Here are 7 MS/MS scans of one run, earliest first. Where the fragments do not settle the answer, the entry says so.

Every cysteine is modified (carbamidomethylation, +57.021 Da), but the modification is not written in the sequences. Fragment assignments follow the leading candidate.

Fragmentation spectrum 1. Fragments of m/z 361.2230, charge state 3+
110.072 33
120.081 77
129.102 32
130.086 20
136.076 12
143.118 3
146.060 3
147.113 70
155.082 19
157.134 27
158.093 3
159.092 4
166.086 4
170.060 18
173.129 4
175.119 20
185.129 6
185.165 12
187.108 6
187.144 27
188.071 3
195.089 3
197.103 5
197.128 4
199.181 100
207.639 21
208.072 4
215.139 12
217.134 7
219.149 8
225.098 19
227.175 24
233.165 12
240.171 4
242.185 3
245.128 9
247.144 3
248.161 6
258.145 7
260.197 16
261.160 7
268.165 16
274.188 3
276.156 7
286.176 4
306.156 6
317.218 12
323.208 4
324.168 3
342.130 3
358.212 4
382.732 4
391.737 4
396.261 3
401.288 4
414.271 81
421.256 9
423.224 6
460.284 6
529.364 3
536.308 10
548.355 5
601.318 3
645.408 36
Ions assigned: 110.072 imm H; 120.081 imm F; 158.093 y1-NH3; 175.119 y1; 185.165 a2; 306.156 int VSH-H2O; 323.208 y5++; 324.168 int VSH; 358.212 int PFI; 391.737 y6++; 401.288 y3; 548.355 y4; 645.408 y5
Best match: IVSHPFIIR
P(correct): 75%

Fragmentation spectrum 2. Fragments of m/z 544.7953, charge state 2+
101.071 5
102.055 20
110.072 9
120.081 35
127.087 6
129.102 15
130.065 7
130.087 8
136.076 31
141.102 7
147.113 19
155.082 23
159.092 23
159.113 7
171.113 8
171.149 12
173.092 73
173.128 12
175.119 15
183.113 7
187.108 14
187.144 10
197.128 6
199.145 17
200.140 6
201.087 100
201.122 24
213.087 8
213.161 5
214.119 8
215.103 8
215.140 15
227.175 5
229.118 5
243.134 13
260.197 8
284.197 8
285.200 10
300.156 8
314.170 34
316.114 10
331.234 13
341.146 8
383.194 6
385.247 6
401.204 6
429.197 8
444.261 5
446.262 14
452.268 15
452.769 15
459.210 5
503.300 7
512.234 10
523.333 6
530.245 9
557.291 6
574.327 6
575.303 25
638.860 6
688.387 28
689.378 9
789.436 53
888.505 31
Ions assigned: 102.055 imm E; 129.102 y1-H2O; 130.087 y1-NH3; 147.113 y1; 173.092 a2; 173.128 int VT-CO; 183.113 int VT-H2O; 187.144 int TI-CO; 197.128 int TI-H2O; 201.087 b2; 201.122 int VT; 215.140 int TI; 229.118 int EV; 243.134 int IE; 260.197 y2; 300.156 b3; 316.114 int EDA; 331.234 y3; 383.194 b4-H2O; 401.204 b4; 429.197 int IEDA; 446.262 y4; 459.210 int TIED; 557.291 y5-H2O; 575.303 y5; 688.387 y6; 789.436 y7; 888.505 y8
Best match: AEVTIEDALK
P(correct): 99%

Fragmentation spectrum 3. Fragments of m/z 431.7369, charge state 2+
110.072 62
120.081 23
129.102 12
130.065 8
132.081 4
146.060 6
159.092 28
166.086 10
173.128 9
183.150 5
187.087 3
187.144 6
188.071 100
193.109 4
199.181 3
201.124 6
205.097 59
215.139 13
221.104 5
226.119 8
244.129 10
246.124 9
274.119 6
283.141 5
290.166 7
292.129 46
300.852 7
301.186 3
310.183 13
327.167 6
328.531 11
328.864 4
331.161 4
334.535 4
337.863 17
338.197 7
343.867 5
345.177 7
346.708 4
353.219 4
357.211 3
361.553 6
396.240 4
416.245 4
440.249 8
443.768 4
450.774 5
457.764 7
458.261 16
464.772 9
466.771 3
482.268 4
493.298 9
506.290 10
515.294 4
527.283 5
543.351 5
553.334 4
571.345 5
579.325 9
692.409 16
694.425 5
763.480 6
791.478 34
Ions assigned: 159.092 imm W; 187.087 y1-H2O; 205.097 y1; 226.119 b2-H2O; 244.129 b2; 274.119 y2-H2O; 292.129 y2; 327.167 b3-H2O; 345.177 b3; 440.249 b4-H2O; 458.261 b4; 543.351 a5; 553.334 b5-H2O; 571.345 b5
Best match: DKTLISW
P(correct): 98%

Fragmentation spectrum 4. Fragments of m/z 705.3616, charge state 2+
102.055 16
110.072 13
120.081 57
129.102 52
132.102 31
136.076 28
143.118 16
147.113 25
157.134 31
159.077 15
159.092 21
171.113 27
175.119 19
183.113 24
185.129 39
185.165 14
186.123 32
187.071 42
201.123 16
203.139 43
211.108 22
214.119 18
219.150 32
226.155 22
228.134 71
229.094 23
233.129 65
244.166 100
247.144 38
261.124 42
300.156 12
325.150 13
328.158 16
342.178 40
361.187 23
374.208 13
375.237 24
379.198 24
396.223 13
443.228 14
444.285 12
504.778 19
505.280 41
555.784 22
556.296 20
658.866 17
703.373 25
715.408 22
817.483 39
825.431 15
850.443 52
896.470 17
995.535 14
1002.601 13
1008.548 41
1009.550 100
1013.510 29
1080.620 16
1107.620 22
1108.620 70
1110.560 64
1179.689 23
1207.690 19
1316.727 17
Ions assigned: 102.055 imm E; 120.081 imm F; 136.076 imm Y; 159.077 a2; 175.119 y1; 187.071 b2; 300.156 b3; 361.187 int FNV; 374.208 int IPY; 375.237 y3; 379.198 b4-H2O; 555.784 y9++; 703.373 y6; 850.443 y7; 1013.510 y8; 1110.560 y9
Best match: GEIPYFNVDSIR
P(correct): 90%

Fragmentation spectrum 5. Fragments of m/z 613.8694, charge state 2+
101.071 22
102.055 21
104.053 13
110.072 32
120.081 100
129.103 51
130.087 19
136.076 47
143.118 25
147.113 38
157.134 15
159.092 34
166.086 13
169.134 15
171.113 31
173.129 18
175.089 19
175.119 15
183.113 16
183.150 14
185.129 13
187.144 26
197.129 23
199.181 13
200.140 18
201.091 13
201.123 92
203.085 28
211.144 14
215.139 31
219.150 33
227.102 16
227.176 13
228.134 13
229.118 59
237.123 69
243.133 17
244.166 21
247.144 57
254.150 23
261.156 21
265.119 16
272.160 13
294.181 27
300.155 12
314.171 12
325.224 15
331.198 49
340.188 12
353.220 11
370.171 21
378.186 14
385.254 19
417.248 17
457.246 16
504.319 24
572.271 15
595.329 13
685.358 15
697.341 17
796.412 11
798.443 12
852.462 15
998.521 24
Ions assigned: no assignments
Best match: not identified

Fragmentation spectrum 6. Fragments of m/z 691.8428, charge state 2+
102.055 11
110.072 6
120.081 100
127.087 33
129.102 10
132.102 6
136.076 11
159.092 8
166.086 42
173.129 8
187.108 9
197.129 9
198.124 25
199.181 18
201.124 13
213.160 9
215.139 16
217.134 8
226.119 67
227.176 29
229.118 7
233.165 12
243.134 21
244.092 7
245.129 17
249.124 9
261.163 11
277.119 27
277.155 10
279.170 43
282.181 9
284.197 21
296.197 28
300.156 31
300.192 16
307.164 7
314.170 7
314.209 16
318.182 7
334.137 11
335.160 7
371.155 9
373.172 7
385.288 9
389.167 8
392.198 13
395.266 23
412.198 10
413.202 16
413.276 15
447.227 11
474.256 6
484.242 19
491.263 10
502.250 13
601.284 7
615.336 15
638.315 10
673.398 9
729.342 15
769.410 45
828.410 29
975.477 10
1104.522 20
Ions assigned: 102.055 imm E; 120.081 imm F; 166.086 y1; 279.170 y2; 373.172 b3; 601.284 b5; 729.342 b6; 828.410 b7; 975.477 b8; 1104.522 b9
Best match: KEDIDQVFELF
P(correct): 99%

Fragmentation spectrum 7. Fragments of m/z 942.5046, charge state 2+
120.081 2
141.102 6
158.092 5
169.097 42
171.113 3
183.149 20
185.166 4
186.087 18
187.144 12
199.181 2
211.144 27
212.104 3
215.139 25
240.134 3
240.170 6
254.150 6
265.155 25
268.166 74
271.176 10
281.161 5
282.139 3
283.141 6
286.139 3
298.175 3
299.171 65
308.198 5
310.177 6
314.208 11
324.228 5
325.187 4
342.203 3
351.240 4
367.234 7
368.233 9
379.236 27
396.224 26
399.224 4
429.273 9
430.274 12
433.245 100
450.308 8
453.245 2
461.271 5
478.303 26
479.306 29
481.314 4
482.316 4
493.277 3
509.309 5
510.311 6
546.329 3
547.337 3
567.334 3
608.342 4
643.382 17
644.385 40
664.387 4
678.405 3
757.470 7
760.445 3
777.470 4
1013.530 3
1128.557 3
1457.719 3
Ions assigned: 120.081 imm F; 187.144 a2; 215.139 b2; 314.208 b3; 461.271 y5; 608.342 y6; 1013.530 y9; 1128.557 y10; 1457.719 y13
Best match: TLVITDLDYELFGGSIK
P(correct): 65%

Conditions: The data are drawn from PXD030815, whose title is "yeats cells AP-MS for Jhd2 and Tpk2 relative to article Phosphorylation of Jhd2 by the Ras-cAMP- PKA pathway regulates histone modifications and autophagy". The biological material was derived from Saccharomyces cerevisiae. Sample conditions: material: affinity-purified protein complexes from cell lysate; medium: YPD rich medium; time: grown to OD600 1.0; extract: anti-FLAG or IgG bead affinity purification, on-bead trypsin digest. The protease used was trypsin. Measured on Q Exactive HF (HCD).